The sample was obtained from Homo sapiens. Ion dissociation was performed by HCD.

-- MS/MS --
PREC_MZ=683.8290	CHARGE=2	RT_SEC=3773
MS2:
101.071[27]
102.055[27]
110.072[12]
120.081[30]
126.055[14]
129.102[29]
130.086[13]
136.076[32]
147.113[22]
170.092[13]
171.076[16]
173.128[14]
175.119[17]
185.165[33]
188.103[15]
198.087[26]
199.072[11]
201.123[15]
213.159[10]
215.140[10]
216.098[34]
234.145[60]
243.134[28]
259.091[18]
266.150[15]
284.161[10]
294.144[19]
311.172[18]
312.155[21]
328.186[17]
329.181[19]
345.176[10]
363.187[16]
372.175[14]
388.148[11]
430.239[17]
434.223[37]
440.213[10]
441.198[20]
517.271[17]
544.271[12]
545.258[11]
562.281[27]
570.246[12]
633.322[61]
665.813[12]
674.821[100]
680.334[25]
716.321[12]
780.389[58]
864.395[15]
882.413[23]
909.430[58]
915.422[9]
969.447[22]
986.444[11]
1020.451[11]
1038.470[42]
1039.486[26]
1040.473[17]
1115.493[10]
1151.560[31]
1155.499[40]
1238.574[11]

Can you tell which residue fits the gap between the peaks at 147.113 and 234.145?
Gap: 87.032 | Match: serine (S) | Residue mass: 87.032

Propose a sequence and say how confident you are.
QSLEEFAQAESK
Certainty: 99%

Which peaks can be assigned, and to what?
674.821 p-H2O++; 633.322 y6; 234.145 y2; 909.430 y8; 780.389 y7; 1038.470 y9; 434.223 y4; 216.098 b2; 1151.560 y10; 120.081 imm(F); 129.102 y1-H2O; 243.134 int. LE; 101.071 a1; 102.055 imm(E); 562.281 y5; 198.087 b2-H2O; 147.113 y1; 312.155 b3-NH3; 441.198 b4-NH3; 329.181 b3; 259.091 int. EE; 311.172 b3-H2O; 363.187 y3; 188.103 a2; 201.123 int. SL; 173.128 int. SL-CO; 372.175 int. LEE; 130.086 y1-NH3; 544.271 y5-H2O; 570.246 b5-NH3; 716.321 b6-H2O; 1020.451 y9-H2O; 199.072 b2-NH3; 986.444 b9-H2O; 1238.574 y11; 545.258 y5-NH3; 215.140 int. LE-CO; 440.213 b4-H2O; 1115.493 b10-H2O; 345.176 y3-H2O; 915.422 b8-H2O

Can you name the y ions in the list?
y1, y2, y3, y4, y5, y6, y7, y8, y9, y10 and y11.

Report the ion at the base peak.
At m/z 674.821 the ion is p-H2O++, which denotes the whole peptide after loss of water.